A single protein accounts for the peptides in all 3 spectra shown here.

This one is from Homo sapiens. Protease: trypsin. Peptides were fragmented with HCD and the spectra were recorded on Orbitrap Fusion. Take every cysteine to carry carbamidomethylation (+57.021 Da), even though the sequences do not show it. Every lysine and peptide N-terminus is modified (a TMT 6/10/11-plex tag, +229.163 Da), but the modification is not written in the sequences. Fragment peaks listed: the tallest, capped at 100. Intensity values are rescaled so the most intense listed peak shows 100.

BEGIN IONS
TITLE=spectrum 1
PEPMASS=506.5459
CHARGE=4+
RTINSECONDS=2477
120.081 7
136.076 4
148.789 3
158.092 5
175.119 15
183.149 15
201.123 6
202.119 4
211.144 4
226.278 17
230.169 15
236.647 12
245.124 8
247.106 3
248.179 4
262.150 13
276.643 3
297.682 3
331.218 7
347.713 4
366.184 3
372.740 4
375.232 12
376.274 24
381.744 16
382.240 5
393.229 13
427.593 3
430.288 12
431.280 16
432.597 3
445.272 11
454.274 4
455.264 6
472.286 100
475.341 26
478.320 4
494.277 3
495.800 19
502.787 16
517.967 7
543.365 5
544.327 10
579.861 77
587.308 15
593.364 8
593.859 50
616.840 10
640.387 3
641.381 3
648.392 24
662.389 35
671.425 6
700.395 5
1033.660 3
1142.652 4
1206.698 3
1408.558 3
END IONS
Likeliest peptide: TVLQYRPVHIDPISR [firm, 99%]
Peak labels: 136.076 [Y immonium], 158.092 [y1-NH3], 175.119 [y1], 183.149 [int. PI-CO], 201.123 [int. IS], 211.144 [int. PI], 230.169 [tag ion], 236.647 [y4²⁺], 245.124 [y2-NH3], 262.150 [y2], 331.218 [b1], 375.232 [y3], 430.288 [b2], 454.274 [y4-H2O], 455.264 [y4-NH3], 472.286 [y4], 494.277 [y12³⁺], 495.800 [b6²⁺], 517.967 [b11³⁺], 543.365 [b3], 544.327 [b7²⁺], 587.308 [y5], 593.859 [b8²⁺], 662.389 [b9²⁺], 671.425 [b4], 700.395 [y6]

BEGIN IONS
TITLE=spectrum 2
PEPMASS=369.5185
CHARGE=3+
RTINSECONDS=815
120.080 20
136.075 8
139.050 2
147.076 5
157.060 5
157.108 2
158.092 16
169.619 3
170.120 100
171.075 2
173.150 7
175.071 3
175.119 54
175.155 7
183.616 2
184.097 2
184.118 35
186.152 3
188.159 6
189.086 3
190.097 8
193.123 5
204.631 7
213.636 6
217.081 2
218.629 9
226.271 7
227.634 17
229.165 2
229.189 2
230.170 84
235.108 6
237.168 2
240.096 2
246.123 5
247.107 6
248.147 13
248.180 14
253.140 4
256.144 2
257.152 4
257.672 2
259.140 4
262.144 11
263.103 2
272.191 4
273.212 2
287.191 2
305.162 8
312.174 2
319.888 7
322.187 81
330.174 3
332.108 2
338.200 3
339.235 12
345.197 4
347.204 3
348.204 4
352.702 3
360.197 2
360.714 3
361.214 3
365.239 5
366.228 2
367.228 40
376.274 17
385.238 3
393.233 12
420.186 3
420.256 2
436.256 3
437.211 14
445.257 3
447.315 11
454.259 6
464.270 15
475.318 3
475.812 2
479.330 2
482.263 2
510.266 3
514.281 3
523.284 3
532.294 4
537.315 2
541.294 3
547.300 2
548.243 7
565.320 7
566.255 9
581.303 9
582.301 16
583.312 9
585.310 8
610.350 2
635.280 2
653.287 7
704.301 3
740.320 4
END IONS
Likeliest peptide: HSSEDFR [firm, 99%]
Peak labels: 120.080 [F immonium], 147.076 [int. SS-CO], 157.060 [int. SS-H2O], 157.108 [y1-H2O], 158.092 [y1-NH3], 175.071 [int. SS], 175.119 [y1], 184.118 [b1²⁺], 189.086 [int. SE-CO], 217.081 [int. SE], 218.629 [b2-H2O²⁺], 227.634 [b2²⁺], 230.170 [tag ion], 235.108 [int. DF-CO], 262.144 [b3-H2O²⁺], 263.103 [int. DF], 305.162 [y2-NH3], 322.187 [y2], 332.108 [int. SED], 339.235 [a1], 367.228 [b1], 420.186 [y3-NH3], 437.211 [y3], 454.259 [b2], 523.284 [b3-H2O], 541.294 [b3], 548.243 [y4-H2O], 566.255 [y4], 635.280 [y5-H2O], 653.287 [y5], 740.320 [y6]

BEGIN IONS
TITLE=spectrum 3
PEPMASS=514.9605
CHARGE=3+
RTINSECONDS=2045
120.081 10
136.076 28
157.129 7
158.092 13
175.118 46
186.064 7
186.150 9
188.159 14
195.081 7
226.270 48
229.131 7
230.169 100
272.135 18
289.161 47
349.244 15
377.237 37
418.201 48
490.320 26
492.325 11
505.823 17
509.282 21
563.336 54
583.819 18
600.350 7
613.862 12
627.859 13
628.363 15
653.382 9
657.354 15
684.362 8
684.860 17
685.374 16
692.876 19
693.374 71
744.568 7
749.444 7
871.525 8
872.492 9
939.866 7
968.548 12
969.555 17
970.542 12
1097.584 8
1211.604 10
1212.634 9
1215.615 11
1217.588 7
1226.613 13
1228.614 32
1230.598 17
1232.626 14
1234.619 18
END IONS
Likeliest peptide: FLYKDENR [firm, 99%]
Peak labels: 120.081 [F immonium], 136.076 [Y immonium], 158.092 [y1-NH3], 175.118 [y1], 230.169 [tag ion], 272.135 [y2-NH3], 289.161 [y2], 349.244 [a1], 377.237 [b1], 418.201 [y3], 490.320 [b2], 505.823 [b4²⁺], 509.282 [parent-NH3³⁺], 563.336 [b5²⁺], 583.819 [y7²⁺], 627.859 [b6²⁺], 628.363 [b6²⁺ isotope], 653.382 [b3]

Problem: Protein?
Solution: RNA-binding protein 12B (RBM12B, Q8IXT5).

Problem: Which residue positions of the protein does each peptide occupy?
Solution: FLYKDENR (316-323), TVLQYRPVHIDPISR (346-360), HSSEDFR (560-566).

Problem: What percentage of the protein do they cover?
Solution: The peptides cover 30 of the 1001 residues, i.e. 3%.